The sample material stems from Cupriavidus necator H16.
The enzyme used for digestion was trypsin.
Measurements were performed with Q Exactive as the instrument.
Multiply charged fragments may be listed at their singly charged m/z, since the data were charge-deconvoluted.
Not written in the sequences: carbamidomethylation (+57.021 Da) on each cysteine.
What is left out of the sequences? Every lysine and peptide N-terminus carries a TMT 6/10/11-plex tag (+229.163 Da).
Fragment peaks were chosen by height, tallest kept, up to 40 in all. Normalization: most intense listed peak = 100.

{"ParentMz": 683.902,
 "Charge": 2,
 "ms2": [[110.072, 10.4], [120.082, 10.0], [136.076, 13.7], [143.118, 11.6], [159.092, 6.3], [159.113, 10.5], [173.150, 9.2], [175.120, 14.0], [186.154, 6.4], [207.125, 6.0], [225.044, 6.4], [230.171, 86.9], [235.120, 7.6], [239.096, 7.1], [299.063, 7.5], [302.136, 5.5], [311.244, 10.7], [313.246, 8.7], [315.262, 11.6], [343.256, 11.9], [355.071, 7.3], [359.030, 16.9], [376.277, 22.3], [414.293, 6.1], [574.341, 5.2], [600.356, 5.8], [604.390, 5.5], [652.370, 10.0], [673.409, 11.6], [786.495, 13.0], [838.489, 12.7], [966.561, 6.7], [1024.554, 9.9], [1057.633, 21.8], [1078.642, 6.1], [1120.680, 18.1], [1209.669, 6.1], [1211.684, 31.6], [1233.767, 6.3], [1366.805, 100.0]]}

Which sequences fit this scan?
IADAYKID
Confidence: 99%
Alternative assignments: none close

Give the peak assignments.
{"prec": 1366.805, "tag ion": 230.171, "b6": 1120.680, "immonium Y": 136.076, "y5": 838.489, "b1": 343.256, "a1": 315.262, "y7": 1024.554, "b7": 1233.767, "b2": 414.293, "b4": 600.356, "y3": 604.390}